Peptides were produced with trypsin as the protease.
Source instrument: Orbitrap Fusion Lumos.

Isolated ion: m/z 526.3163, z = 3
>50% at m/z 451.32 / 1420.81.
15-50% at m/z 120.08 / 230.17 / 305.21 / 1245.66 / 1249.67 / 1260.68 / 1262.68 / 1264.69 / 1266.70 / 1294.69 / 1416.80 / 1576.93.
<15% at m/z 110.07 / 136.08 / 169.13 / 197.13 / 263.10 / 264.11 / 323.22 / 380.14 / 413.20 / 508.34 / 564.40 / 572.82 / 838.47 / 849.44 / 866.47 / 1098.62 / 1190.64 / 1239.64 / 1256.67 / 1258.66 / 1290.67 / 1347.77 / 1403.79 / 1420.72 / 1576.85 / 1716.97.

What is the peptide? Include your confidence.
[+304.2071]-ERFEFLK[+304.2071] [probable, 95%]

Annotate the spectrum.
451.32 [y1], 564.40 [y2], 866.47 [b4], 849.44 [b4-NH3], 838.47 [a4], 1576.93 [prec], 120.08 [immonium F], 305.21 [tag ion]

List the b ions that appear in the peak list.
b4.

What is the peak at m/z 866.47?
Assignment for m/z 866.47: b4, i.e. the first 4 residues (ERFE), charge 1+.